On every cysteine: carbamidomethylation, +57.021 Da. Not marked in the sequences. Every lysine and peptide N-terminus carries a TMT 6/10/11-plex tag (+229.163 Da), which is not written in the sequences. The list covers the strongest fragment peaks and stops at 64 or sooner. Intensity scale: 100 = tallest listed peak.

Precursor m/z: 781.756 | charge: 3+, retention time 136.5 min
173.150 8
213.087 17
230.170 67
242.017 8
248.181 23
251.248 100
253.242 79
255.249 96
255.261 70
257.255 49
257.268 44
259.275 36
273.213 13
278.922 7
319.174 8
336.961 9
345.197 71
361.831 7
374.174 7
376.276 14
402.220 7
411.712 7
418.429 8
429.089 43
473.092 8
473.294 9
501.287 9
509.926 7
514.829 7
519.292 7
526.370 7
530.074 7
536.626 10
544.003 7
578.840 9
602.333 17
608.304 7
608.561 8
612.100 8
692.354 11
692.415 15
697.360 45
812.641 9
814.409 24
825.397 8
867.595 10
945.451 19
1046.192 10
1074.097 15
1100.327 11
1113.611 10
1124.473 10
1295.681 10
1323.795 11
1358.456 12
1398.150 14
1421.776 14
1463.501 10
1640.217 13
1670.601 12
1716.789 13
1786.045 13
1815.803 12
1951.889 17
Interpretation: N(deam)GVTPDMIEEMYKK 0.80; else another sequence or form 0.20
Fragment annotation: 345.197 = b1, 230.170 = tag ion, 814.409 = b6, 945.451 = b7, 602.333 = b4, 376.276 = y1, 578.840 = y5++, 473.294 = a3, 501.287 = b3, 402.220 = b2

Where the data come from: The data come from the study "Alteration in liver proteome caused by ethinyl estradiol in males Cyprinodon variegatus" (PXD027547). Organism of origin: Cyprinodon variegatus. Experimental condition: run type: fraction series; material: liver; sex: male; TMT mix: 5 ethinyl estradiol 100 ng/L pools and 5 solvent control (DMSO) pools; time: 7 days exposure. The digesting enzyme was trypsin. MS/MS acquired on LTQ Orbitrap Elite.